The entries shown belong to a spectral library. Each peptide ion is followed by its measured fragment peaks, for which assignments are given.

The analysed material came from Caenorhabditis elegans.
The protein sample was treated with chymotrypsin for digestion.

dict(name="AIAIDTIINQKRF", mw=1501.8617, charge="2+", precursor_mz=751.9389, x=np.array([129.102, 136.076, 157.134, 166.086, 185.129, 195.077, 197.129, 199.181, 203.103, 213.087, 215.139, 225.124, 227.176, 231.098, 243.134, 251.103, 256.166, 279.171, 283.202, 298.177, 300.156, 311.197, 312.156, 313.122, 322.188, 324.120, 326.172, 330.167, 342.130, 344.182, 356.219, 360.141, 370.125, 383.193, 401.204, 409.209, 427.220, 429.199, 437.204, 445.231, 450.283, 455.215, 473.226, 510.305, 527.319, 540.305, 578.342, 674.387, 675.358, 692.385, 788.443, 805.469, 918.553, 972.409, 987.559, 1005.489, 1019.601, 1115.621, 1133.622, 1134.627, 1191.553, 1247.712, 1300.740, 1318.748]), y=np.array([6, 22, 56, 15, 71, 5, 6, 5, 15, 21, 38, 6, 7, 85, 100, 5, 57, 34, 5, 5, 16, 9, 6, 5, 8, 8, 46, 7, 19, 75, 6, 19, 8, 9, 10, 7, 13, 6, 10, 11, 5, 45, 34, 7, 7, 6, 8, 6, 9, 42, 8, 62, 32, 6, 8, 6, 59, 12, 5, 100, 16, 43, 6, 55]), ann=["", "", "a2", "y1", "b2", "", "TI-H2O internal", "II-CO internal", "", "", "TI internal", "", "II internal", "", "", "", "b3", "", "", "", "AID internal", "", "IDT-H2O internal", "", "y2", "", "", "IDT internal", "", "", "", "", "", "", "AIDT internal", "", "", "", "", "", "y3", "", "", "y8(2+)", "", "", "y4", "", "y5-NH3", "y5", "y6-NH3", "y6", "y7", "", "", "", "y8", "", "", "y9", "", "y10", "y11-H2O", "y11"])
Confidence: 0.99

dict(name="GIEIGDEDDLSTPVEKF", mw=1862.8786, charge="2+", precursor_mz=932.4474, x=np.array([169.134, 171.113, 184.903, 197.129, 201.123, 215.139, 225.124, 228.135, 240.135, 243.134, 258.144, 263.104, 270.144, 294.181, 300.156, 326.172, 327.204, 334.140, 415.182, 423.223, 426.166, 426.201, 454.268, 521.083, 531.258, 532.262, 562.141, 601.338, 619.346, 645.241, 720.397, 762.331, 807.434, 885.533, 898.391, 1090.505, 1093.398, 1254.546, 1451.656]), y=np.array([23, 96, 13, 42, 23, 50, 16, 23, 62, 18, 14, 15, 14, 45, 62, 22, 20, 37, 26, 22, 35, 19, 32, 17, 17, 48, 15, 23, 100, 19, 23, 25, 30, 18, 19, 19, 19, 18, 34]), ann=["", "b2", "", "", "", "", "", "", "", "", "", "", "", "y2", "b3", "PVE internal", "", "", "EIGD internal", "y3", "", "", "PVEK internal", "", "", "", "", "y5-H2O", "y5", "", "y6", "", "", "", "", "", "", "", "y13"])
Confidence: 0.99

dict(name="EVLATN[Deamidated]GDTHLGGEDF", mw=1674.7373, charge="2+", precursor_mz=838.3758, x=np.array([155.082, 157.134, 164.082, 166.086, 169.134, 171.113, 183.113, 185.129, 185.165, 197.129, 201.124, 206.604, 211.107, 213.160, 229.118, 268.542, 274.104, 296.197, 324.193, 326.172, 330.130, 342.203, 348.162, 355.756, 359.119, 364.977, 384.750, 395.293, 491.251, 496.249, 498.194, 524.248, 526.187, 537.035, 599.246, 609.226, 627.238, 639.274, 652.278, 680.263, 696.299, 698.276, 712.327, 714.220, 722.317, 740.320, 774.343, 811.363, 845.936, 875.389, 882.361, 896.441, 924.452, 983.411, 990.419, 1034.552, 1047.438, 1098.429, 1162.466, 1197.203, 1245.500, 1263.515, 1334.557, 1447.643]), y=np.array([7, 10, 8, 8, 7, 8, 26, 6, 12, 12, 89, 6, 10, 6, 100, 7, 7, 10, 30, 11, 8, 31, 7, 6, 6, 6, 6, 6, 14, 7, 8, 14, 9, 7, 6, 11, 10, 12, 7, 6, 9, 14, 9, 6, 7, 13, 16, 12, 9, 22, 15, 7, 6, 8, 8, 7, 25, 15, 33, 6, 10, 30, 18, 9]), ann=["", "LA-CO internal", "", "y1", "", "LG internal", "", "LA internal", "VL-CO internal", "", "a2", "", "b2-H2O", "VL internal", "b2", "", "TN[Deamidated]G internal", "", "b3-H2O", "", "", "b3", "", "", "GGED internal", "", "", "", "", "", "", "", "", "", "", "", "", "", "", "", "", "", "", "", "", "", "y7", "", "", "y8", "", "", "", "", "y9", "", "y10", "", "y11", "", "y12-H2O", "y12", "y13", "y14"])
Confidence: 0.99

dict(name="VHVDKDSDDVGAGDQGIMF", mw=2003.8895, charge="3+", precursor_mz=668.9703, x=np.array([156.077, 157.134, 166.061, 166.086, 173.056, 173.128, 185.128, 199.181, 201.123, 209.140, 211.144, 213.086, 220.108, 226.082, 226.118, 229.155, 231.097, 237.135, 244.093, 272.125, 286.141, 297.127, 301.114, 310.213, 319.111, 325.188, 336.204, 343.161, 357.177, 428.251, 480.257, 577.313, 584.277, 595.285, 641.308, 694.354, 706.355, 714.329, 752.340, 756.354, 770.348, 819.437, 822.412, 846.449, 873.451, 883.433, 900.408, 902.441, 919.465, 993.425, 1011.440, 1059.594, 1090.550, 1110.510, 1154.551, 1174.492, 1238.559, 1261.639, 1399.784, 1496.612, 1562.847, 1595.692, 1805.926, 1892.965]), y=np.array([17, 60, 29, 83, 14, 23, 33, 20, 30, 24, 18, 19, 19, 15, 22, 27, 15, 100, 34, 29, 17, 68, 35, 15, 15, 15, 29, 22, 24, 25, 75, 25, 15, 29, 59, 42, 23, 18, 27, 19, 22, 37, 18, 20, 18, 32, 14, 16, 76, 16, 25, 29, 18, 40, 41, 14, 21, 13, 37, 17, 38, 39, 46, 61]), ann=["", "", "", "y1", "", "", "", "", "", "a2", "", "", "", "", "b4(2+)", "", "", "b2", "AGD internal", "DVG internal", "", "y2", "GDQ internal", "", "", "", "b3", "DVGA internal", "", "", "HVDK internal", "", "", "y5", "", "b6", "", "", "", "", "", "", "", "", "", "", "", "", "", "b9-H2O", "b9", "", "", "b10", "", "", "b12", "", "", "", "", "b16", "", ""])
Confidence: 0.99

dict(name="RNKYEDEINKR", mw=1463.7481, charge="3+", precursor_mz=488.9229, x=np.array([129.102, 130.050, 133.061, 136.075, 147.113, 156.077, 161.002, 166.086, 173.092, 173.128, 175.119, 181.097, 186.124, 195.113, 199.072, 201.124, 204.134, 217.082, 223.002, 226.119, 226.155, 235.120, 239.150, 245.078, 253.129, 271.152, 272.653, 288.179, 303.214, 314.993, 316.989, 321.191, 399.247, 400.230, 403.693, 417.225, 417.257, 423.230, 472.268, 476.283, 502.271, 530.260, 530.342, 534.316, 609.339, 632.366, 641.373, 646.331, 659.386, 691.353, 705.356, 719.403, 728.425, 760.456, 774.412, 806.384, 813.480, 903.455, 918.478, 935.424, 959.492, 1019.546, 1124.657, 1446.755]), y=np.array([100, 5, 9, 47, 7, 19, 7, 5, 6, 5, 38, 10, 9, 5, 5, 8, 8, 6, 6, 14, 6, 5, 6, 5, 5, 6, 9, 9, 23, 9, 12, 7, 14, 6, 5, 5, 30, 5, 5, 9, 5, 5, 22, 30, 5, 8, 6, 6, 25, 10, 8, 5, 8, 7, 26, 12, 7, 9, 8, 7, 5, 6, 13, 6]), ann=["", "", "", "immonium Y", "", "", "", "", "", "", "y1", "", "", "", "", "", "", "ED-CO internal", "", "", "", "", "", "ED internal", "", "b2", "b4-H2O(2+)", "", "y2", "", "", "y5-H2O(2+)", "b3", "y3-NH3", "b6(2+)", "", "y3", "", "", "", "", "", "y4", "", "", "", "y5-H2O", "", "y5", "b5", "", "", "", "", "y6", "b6", "", "y7", "", "b7", "", "", "", ""])
Confidence: 0.99